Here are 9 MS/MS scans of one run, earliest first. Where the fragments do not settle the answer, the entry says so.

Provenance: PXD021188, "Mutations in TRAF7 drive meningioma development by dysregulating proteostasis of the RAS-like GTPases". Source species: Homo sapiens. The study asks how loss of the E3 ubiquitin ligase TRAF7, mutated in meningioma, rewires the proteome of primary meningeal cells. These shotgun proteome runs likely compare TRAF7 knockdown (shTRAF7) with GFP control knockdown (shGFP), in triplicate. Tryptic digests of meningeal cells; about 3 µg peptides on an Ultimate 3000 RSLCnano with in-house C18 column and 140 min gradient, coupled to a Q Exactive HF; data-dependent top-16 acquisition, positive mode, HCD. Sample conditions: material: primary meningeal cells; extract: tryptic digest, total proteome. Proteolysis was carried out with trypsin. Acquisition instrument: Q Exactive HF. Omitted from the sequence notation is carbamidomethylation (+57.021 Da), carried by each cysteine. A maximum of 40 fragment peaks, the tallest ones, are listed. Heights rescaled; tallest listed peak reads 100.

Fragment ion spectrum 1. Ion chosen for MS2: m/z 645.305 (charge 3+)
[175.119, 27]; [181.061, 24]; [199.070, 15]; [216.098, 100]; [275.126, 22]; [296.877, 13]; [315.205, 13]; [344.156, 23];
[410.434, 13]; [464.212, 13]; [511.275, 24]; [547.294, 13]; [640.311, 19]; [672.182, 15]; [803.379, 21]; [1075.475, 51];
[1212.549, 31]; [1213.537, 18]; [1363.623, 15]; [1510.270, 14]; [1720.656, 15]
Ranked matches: {"SQQLQHHGSQYEAQHR": "99%"}
From protein: Suppressor of tumorigenicity 7 protein (ST7, Q9NRC1); Taxon: Homo sapiens
Labelled peaks: y1 175.12, b2-17 199.07, b2 216.10, int(HH) 275.13, b3 344.16, y4 511.28, y5 640.31, y6 803.38, y10 1212.55

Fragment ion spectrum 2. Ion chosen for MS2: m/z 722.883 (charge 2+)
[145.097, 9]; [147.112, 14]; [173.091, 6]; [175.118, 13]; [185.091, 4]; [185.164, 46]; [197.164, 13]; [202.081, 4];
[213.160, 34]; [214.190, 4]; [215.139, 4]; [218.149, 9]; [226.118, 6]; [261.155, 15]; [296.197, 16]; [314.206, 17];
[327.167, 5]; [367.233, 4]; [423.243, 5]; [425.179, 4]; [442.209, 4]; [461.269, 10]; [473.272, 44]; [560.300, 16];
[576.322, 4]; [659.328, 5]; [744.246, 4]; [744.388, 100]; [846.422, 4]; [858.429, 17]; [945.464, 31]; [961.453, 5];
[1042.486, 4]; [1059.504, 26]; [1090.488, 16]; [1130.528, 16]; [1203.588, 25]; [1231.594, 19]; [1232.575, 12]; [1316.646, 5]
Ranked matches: {"KIIEDQQESLNK": "98%"}
From protein: Lupus La protein (SSB, P05455); Taxon: Homo sapiens
Labelled peaks: y1 147.11, a2 214.19, y2 261.16, y4 461.27, y7 846.42, y8 961.45, y9 1090.49, y10 1203.59, y11 1316.65
Likely co-fragmented peptide: VLTANSNPSSPSAAK [z=2] - b2 213.16, y2 218.15, b3 314.21, y5 473.27, y6 560.30, y8 744.39, y9 858.43, y10 945.46, y11 1059.50

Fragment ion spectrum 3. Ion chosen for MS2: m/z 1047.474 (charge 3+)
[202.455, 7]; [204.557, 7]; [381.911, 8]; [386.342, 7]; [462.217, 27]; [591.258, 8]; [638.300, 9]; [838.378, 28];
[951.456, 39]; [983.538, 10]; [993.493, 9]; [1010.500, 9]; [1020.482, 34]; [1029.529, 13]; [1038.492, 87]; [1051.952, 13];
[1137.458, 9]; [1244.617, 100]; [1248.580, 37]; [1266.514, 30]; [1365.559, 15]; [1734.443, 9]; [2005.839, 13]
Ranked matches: {"REQSHAEISPPAESGQAVEECKEEGEEK": "90%"}
From protein: A-kinase anchor protein 12 (AKAP12, Q02952); Taxon: Homo sapiens
Labelled peaks: y4 462.22, y5 591.26, b5 638.30, b7 838.38, b8 951.46, a9 1010.50, b9-18 1020.48, b9 1038.49, y19(2+) 1051.95, y9 1137.46, y10 1266.51, y11 1365.56, y18 2005.84

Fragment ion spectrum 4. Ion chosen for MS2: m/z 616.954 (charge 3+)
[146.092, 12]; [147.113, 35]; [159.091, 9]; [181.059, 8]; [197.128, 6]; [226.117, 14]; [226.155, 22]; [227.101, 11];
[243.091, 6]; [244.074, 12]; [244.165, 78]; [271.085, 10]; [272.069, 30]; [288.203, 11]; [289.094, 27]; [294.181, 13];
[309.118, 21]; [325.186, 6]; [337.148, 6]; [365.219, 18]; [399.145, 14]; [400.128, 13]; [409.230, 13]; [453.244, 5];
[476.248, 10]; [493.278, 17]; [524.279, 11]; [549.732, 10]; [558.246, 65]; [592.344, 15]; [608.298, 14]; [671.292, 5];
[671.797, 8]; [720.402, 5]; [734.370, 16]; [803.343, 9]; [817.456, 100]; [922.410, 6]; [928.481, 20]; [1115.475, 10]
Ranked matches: {"RNREEEWDPEYTPK": "90%"}
From protein: Thyroid hormone receptor-associated protein 3 (THRAP3, Q9Y2W1); Taxon: Homo sapiens
Labelled peaks: y1 147.11, imm W 159.09, y2-18 226.16, y2 244.17, b8-17(2+) 549.73, b8(2+) 558.25, b10(2+) 671.29, b10(2+) iso1 671.80, y6 734.37, b12(2+) 803.34, b8 1115.48

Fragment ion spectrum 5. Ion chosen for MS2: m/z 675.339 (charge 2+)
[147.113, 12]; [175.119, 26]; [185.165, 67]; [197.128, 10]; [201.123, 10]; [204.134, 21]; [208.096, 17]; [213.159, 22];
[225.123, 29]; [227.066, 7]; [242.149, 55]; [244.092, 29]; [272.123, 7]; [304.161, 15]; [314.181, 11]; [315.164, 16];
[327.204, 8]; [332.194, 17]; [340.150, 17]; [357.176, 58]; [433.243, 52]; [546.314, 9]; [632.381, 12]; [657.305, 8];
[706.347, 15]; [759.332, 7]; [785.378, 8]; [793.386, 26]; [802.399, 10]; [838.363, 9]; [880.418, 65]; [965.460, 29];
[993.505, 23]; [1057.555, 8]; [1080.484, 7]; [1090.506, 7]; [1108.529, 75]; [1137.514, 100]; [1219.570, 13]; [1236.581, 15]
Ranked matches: {"LQDLSSCITQGK": "99%"}
From protein: Protein PML (PML, P29590); Taxon: Homo sapiens
Labelled peaks: y1 147.11, int(LS) 201.12, y2 204.13, b2-17 225.12, b2 242.15, int(QD) 244.09, y3-18 314.18, y3-17 315.16, y3 332.19, b3-17 340.15, b3 357.18, y4 433.24, y6 706.35, y7 793.39, y8 880.42, y9 993.51, y10-18 1090.51, y10 1108.53, y11-17 1219.57, y11 1236.58

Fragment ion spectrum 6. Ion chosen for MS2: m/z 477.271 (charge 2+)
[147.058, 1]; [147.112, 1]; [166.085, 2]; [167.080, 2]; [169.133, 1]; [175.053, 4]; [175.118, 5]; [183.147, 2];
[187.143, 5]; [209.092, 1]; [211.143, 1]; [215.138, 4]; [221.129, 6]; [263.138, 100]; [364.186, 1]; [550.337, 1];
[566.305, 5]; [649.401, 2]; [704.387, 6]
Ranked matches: none found

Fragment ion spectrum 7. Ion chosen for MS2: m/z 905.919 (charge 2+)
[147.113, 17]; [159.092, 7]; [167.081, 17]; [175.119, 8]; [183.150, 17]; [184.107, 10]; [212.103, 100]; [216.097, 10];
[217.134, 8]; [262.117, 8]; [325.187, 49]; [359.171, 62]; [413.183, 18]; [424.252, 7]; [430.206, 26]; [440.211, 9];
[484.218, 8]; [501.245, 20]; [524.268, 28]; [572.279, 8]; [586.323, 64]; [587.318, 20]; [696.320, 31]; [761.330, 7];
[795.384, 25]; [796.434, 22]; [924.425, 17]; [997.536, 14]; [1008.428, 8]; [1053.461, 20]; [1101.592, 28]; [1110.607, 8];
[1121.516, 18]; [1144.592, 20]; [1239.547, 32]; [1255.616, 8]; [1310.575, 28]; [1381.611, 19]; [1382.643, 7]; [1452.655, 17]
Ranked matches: no peptide assigned

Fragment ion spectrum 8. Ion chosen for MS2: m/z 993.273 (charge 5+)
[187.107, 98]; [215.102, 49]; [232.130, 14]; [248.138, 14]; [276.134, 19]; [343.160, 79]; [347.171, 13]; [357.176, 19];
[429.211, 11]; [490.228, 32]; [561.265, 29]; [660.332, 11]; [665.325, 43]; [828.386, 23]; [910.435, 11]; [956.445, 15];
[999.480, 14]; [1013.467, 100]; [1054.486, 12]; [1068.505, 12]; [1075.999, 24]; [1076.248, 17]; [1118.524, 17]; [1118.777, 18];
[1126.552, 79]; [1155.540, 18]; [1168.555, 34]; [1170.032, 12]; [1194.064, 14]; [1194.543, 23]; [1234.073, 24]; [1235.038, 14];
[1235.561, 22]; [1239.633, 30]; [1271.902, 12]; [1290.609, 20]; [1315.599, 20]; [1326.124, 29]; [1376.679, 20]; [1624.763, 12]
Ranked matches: none found

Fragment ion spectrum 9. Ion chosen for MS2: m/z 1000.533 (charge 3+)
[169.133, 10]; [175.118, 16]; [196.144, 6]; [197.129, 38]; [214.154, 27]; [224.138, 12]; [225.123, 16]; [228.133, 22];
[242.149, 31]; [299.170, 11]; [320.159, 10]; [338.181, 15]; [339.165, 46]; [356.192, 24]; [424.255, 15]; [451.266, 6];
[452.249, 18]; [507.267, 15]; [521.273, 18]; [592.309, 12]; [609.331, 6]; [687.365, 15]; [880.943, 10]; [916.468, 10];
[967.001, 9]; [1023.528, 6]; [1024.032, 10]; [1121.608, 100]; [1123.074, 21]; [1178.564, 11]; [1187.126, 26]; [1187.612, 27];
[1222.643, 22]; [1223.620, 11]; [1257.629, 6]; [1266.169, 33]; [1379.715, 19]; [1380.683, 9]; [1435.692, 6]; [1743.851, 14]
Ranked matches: {"QLNLSAMPVLTAPQLIGLYICEENRR": "90%"}
From protein: Nuclear pore complex protein Nup133 (NUP133, Q8WUM0); Taxon: Homo sapiens
Labelled peaks: int(PV-28) 169.13, y1 175.12, int(PV) 197.13, a2 214.15, b2-18 224.14, b2-17 225.12, int(LN) 228.13, b2 242.15, b3-18 338.18, b3-17 339.17, b3 356.19, b4-18 451.27, b4-17 452.25, b6-18 609.33, y14(2+) 880.94, y15(2+) 916.47, y16(2+) 967.00, y17(2+) 1023.53, y17(2+) iso1 1024.03, y19(2+) 1121.61, y20(2+) 1187.13, y21(2+) 1222.64, y22-17(2+) 1257.63, y22(2+) 1266.17, y24(2+) 1379.72, y14-17 1743.85